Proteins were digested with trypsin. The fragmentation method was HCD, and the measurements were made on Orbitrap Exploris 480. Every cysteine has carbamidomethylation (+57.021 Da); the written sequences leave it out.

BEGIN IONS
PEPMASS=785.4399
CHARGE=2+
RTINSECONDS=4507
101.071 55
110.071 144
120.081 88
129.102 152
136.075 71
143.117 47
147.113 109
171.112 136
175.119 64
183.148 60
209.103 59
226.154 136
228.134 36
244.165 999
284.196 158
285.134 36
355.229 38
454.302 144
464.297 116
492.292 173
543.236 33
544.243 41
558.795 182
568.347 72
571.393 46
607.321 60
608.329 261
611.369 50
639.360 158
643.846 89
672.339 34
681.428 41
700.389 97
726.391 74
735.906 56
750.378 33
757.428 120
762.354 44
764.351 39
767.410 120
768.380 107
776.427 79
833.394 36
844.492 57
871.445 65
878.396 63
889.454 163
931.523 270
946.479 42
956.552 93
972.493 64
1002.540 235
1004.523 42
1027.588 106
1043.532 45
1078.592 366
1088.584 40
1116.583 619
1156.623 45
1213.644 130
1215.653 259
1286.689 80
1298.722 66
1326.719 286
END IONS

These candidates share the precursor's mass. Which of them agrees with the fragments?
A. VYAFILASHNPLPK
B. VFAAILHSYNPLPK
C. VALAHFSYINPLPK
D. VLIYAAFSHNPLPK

Answer: C

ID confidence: 99%
Peak labels:
* 110.071 = imm. H
* 120.081 = imm. F
* 129.102 = y1-H2O
* 136.075 = imm. Y
* 143.117 = a2
* 147.113 = y1
* 171.112 = b2
* 209.103 = int. AH
* 226.154 = y2-H2O
* 228.134 = int. IN
* 244.165 = y2
* 284.196 = b3
* 285.134 = int. HF
* 355.229 = b4
* 454.302 = y4
* 464.297 = a5
* 492.292 = b5
* 558.795 = b10 2+
* 568.347 = y5
* 607.321 = b11 2+
* 608.329 = y10 2+
* 611.369 = a6
* 639.360 = b6
* 643.846 = y11 2+
* 681.428 = y6
* 700.389 = y12 2+
* 726.391 = b7
* 735.906 = y13 2+
* 844.492 = y7
* 871.445 = b8-H2O
* 889.454 = b8
* 931.523 = y8
* 1002.540 = b9
* 1078.592 = y9
* 1088.584 = a10
* 1116.583 = b10
* 1213.644 = b11
* 1215.653 = y10
* 1286.689 = y11
* 1298.722 = a12
* 1326.719 = b12